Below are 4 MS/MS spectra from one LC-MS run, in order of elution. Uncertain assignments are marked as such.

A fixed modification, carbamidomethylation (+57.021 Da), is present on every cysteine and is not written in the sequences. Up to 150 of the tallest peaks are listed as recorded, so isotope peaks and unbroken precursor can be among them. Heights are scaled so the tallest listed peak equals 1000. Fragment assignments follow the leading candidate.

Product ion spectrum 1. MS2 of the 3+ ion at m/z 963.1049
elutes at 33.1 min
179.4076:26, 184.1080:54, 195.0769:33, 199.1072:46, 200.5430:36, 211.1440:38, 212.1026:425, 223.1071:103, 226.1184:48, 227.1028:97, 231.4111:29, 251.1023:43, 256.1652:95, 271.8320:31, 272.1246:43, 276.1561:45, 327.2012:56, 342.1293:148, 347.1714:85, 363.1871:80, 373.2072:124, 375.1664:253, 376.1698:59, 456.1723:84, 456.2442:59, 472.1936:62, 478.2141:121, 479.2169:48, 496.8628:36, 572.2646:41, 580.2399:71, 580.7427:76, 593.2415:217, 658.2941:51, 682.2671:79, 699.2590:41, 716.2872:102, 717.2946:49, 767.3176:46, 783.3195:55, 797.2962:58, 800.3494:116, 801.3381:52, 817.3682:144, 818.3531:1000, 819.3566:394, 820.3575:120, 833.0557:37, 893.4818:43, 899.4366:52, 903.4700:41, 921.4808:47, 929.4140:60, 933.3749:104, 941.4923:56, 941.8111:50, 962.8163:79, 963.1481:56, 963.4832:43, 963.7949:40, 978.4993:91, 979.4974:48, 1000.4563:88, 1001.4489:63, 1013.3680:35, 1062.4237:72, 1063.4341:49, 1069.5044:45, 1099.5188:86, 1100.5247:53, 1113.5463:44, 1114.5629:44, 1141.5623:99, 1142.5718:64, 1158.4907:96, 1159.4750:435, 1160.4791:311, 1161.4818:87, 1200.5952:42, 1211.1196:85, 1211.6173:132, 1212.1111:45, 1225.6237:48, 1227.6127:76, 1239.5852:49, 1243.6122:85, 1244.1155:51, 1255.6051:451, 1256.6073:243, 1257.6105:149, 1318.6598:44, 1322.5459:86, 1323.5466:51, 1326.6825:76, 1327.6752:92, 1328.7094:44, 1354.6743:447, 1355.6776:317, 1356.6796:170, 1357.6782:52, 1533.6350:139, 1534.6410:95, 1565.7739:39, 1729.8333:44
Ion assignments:
internal PN-CO: 184.1080
internal PE-CO: 199.1072
internal PN: 212.1026
internal PQ: 226.1184
internal PE: 227.1028
b3: 256.1652
y2: 276.1561
b4: 327.2012
internal PED: 342.1293
y3: 363.1871
internal PNY: 375.1664
internal PNY iso1: 376.1698
internal DPQN(+0.98): 456.1723
b5: 456.2442
internal HGYN: 472.1936
y4: 478.2141
y4 iso1: 479.2169
y10²⁺: 580.2399
y10²⁺ iso1: 580.7427
y5: 593.2415
internal PEDPQN(+0.98): 682.2671
internal PNYPED: 716.2872
internal PNYPED iso1: 717.2946
y13²⁺: 767.3176
y7-H2O: 800.3494
y7: 818.3531
y7 iso1: 819.3566
y7 iso2: 820.3575
a9: 893.4818
b9-H2O: 903.4700
b9: 921.4808
y8: 933.3749
b10: 978.4993
b10 iso1: 979.4974
y9: 1062.4237
y9 iso1: 1063.4341
b11: 1141.5623
b11 iso1: 1142.5718
y10: 1159.4750
y10 iso1: 1160.4791
y10 iso2: 1161.4818
a12: 1227.6127
b12: 1255.6051
b12 iso1: 1256.6073
b12 iso2: 1257.6105
y11: 1322.5459
y11 iso1: 1323.5466
a13: 1326.6825
a13 iso1: 1327.6752
b13: 1354.6743
b13 iso1: 1355.6776
b13 iso2: 1356.6796
b13 iso3: 1357.6782
y13: 1533.6350
y13 iso1: 1534.6410
b15: 1565.7739
Proposed sequence: AAIAELQSHGYNVPNYPEDPQN(+0.98)DSEK [99%]
Calculated mass: 2886.2944 Da | Bonds covered: 17 of 25 | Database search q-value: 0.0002

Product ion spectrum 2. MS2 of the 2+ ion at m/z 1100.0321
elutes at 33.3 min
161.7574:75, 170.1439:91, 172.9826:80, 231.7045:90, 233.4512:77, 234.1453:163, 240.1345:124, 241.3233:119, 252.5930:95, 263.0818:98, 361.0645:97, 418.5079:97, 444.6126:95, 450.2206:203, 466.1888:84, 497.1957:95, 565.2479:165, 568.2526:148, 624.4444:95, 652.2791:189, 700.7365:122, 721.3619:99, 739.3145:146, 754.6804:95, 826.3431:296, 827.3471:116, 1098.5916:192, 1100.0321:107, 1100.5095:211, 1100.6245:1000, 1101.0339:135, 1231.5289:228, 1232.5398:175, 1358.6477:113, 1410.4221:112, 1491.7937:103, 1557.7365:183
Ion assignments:
y2: 234.1453
b2-NH3: 240.1345
y4: 450.2206
y5: 565.2479
y6: 652.2791
y7: 739.3145
y8: 826.3431
y8 iso1: 827.3471
precursor²⁺: 1100.0321
y11: 1231.5289
y11 iso1: 1232.5398
y15: 1557.7365
Proposed sequence: KQWAQAAAIYELSSSN(+0.98)SESK [90%]
Calculated mass: 2198.0491 Da | Bonds covered: 8 of 19 | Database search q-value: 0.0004

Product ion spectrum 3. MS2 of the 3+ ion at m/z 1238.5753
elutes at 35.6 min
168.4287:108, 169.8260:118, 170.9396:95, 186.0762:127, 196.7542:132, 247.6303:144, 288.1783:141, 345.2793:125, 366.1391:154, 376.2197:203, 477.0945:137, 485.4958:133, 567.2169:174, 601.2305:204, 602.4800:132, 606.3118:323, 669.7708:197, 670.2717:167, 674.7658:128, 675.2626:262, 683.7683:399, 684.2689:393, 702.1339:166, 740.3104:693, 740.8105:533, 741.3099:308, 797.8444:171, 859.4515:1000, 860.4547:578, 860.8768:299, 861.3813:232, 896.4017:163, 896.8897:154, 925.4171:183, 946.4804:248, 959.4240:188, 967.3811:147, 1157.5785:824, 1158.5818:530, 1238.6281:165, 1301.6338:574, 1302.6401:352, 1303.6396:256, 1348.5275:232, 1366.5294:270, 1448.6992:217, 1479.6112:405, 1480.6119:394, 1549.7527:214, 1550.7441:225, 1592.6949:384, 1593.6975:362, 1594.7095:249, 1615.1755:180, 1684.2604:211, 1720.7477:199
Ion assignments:
y4: 376.2197
b11-H2O²⁺: 601.2305
y6: 606.3118
b12-H2O²⁺: 674.7658
b12-H2O²⁺ iso1: 675.2626
b12²⁺: 683.7683
b12²⁺ iso1: 684.2689
b13²⁺: 740.3104
b13²⁺ iso1: 740.8105
b13²⁺ iso2: 741.3099
y9: 859.4515
y9 iso1: 860.4547
b15²⁺: 860.8768
b15²⁺ iso1: 861.3813
b16²⁺: 896.4017
y10: 946.4804
b18-H2O²⁺: 959.4240
y12: 1157.5785
y12 iso1: 1158.5818
y14: 1301.6338
y14 iso1: 1302.6401
y14 iso2: 1303.6396
b12-H2O: 1348.5275
b12: 1366.5294
y15: 1448.6992
b13: 1479.6112
b13 iso1: 1480.6119
y16: 1549.7527
y16 iso1: 1550.7441
b14: 1592.6949
b14 iso1: 1593.6975
b14 iso2: 1594.7095
b15: 1720.7477
Proposed sequence: FAGCYHGHSDSFLIQAGSGAVTFGSPNSPGVTEGTAK with an M+2 precursor [90%]
Calculated mass: 3710.7060 Da | Bonds covered: 13 of 36 | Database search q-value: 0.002

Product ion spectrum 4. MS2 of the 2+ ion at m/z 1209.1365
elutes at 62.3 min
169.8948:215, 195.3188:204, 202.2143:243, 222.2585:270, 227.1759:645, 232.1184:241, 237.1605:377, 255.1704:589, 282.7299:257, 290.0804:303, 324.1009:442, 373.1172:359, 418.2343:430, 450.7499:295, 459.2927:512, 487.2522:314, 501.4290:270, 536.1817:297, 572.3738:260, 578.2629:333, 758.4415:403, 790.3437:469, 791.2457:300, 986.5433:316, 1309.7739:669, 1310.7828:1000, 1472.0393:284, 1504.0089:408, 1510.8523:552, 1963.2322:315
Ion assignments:
a2: 227.1759
b2-H2O: 237.1605
b2: 255.1704
internal CE: 290.0804
internal YC: 324.1009
b3: 418.2343
y5: 459.2927
y6: 572.3738
b4: 578.2629
y8: 758.4415
b6-H2O: 790.3437
y10: 986.5433
y13: 1309.7739
y13 iso1: 1310.7828
y15: 1510.8523
Proposed sequence: (+42.01)-VLYCETVSNPLLEVADIAGLAK [40%]

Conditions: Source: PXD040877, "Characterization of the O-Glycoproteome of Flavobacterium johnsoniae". organism=Flavobacterium johnsoniae UW101. Experimental condition: strain: UW101; extract: SDS-PAGE gel bands, trypsin digest. Digestion enzyme: trypsin. Which instrument? Orbitrap Fusion Lumos.